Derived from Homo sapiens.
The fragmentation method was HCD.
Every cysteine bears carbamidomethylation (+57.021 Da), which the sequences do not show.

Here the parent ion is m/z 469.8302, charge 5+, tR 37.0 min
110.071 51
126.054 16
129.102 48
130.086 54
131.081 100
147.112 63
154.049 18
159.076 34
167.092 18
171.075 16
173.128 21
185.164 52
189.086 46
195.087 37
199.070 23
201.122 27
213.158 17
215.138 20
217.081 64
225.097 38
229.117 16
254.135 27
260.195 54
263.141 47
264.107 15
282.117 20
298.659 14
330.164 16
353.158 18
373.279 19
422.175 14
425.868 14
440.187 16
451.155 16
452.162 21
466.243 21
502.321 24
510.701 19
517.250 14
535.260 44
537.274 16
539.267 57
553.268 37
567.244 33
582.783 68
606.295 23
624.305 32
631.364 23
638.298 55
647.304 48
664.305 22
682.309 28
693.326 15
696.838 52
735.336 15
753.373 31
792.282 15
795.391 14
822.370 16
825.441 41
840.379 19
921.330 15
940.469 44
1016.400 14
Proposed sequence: SAGHSLASELVESHDGHEEIIK, 99%
Chemical formula: C99H157N29O37 | Monoisotopic mass: 2344.1295 Da | Bonds covered: 17 of 21 | From protein: Tuftelin (TUFT1, Q9NNX1) | Location: 58-79 | Taxon: Homo sapiens | Precursor neutral mass: 2344.115 Da | Residues whose order the peaks leave open: S1-A2, G3-H4, S8-E9, G16-H17
Fragment assignments: 110.07 is imm H, 129.10 is y1-H2O, 130.09 is y1-NH3, 131.08 is a2, 147.11 is y1, 159.08 is b2, 167.09 is internal-GH-CO, 173.13 is internal-SL-CO, 185.16 is internal-LV-CO, 189.09 is internal-SE-CO, 195.09 is internal-GH, 199.07 is internal-SE-H2O, 201.12 is internal-SL, 213.16 is internal-LV, 217.08 is internal-SE, 225.10 is internal-HS, 229.12 is internal-VE, 260.20 is y2, 264.11 is internal-GHS-H2O, 282.12 is internal-GHS, 330.16 is internal-SEL, 353.16 is b4, 373.28 is y3, 422.18 is b5-H2O, 440.19 is b5, 502.32 is y4, 535.26 is b6-H2O, 539.27 is y9++, 553.27 is b6, 582.78 is y10++, 606.30 is b7-H2O, 624.31 is b7, 631.36 is y5, 638.30 is y11-H2O++, 647.30 is y11++, 693.33 is b8-H2O, 696.84 is y12++, 753.37 is y13++, 822.37 is b9-H2O, 825.44 is y7, 840.38 is b9, 940.47 is y8